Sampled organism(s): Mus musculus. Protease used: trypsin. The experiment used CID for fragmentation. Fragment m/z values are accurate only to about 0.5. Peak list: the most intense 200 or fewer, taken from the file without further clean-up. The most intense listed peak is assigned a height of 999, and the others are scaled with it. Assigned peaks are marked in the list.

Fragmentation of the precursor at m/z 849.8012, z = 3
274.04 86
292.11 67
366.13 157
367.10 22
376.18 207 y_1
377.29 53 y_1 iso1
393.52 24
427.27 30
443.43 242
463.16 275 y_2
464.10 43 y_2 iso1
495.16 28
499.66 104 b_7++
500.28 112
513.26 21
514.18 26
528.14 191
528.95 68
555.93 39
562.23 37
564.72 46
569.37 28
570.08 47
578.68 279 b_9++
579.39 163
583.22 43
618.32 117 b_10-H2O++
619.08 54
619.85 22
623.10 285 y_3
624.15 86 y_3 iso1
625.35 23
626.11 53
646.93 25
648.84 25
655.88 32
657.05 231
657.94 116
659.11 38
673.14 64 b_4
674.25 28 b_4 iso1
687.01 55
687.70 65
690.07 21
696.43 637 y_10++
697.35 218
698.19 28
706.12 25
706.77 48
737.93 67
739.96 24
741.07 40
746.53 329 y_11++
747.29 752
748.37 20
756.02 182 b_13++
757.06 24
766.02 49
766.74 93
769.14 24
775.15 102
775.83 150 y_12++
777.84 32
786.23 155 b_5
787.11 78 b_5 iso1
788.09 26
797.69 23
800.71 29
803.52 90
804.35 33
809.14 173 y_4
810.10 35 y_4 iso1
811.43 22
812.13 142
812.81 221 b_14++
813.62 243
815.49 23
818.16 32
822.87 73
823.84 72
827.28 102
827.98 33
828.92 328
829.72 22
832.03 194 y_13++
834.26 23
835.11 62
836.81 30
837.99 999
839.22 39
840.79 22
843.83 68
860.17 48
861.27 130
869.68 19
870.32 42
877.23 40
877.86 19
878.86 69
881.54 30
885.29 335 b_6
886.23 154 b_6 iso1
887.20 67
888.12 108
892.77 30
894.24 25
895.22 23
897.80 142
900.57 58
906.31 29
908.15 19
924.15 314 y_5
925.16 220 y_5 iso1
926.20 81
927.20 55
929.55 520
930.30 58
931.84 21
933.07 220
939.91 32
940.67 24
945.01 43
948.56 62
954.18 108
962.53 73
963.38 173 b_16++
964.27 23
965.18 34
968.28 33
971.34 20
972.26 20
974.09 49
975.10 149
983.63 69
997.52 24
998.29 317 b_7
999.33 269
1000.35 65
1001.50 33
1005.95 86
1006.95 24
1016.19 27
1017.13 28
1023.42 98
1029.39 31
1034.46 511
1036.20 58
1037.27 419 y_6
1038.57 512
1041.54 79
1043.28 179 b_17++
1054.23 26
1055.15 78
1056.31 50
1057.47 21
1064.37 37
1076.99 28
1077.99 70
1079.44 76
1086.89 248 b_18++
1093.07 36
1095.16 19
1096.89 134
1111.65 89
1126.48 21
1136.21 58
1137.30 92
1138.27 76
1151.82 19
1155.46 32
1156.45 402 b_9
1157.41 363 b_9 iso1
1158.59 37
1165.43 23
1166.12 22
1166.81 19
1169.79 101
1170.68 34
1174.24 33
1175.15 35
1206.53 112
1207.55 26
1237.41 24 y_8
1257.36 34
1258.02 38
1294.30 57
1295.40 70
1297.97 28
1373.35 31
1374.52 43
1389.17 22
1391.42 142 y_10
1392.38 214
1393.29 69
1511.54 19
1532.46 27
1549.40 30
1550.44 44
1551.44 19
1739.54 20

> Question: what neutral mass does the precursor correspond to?
It is 2546.382 Da, since (m/z − 1.00728) × 3 gives that value.

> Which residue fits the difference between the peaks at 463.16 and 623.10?
The separation is 159.94, consistent with cysteine (C) with carbamidomethylation at residue mass 160.03.

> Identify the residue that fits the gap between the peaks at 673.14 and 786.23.
Gap 113.09: leucine or isoleucine (L/I), residue mass 113.08.

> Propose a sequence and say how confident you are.
(+229.16)-VSEQIVIGTPGTVLDWC(+57.02)SK(+229.16) (confidence 0.99)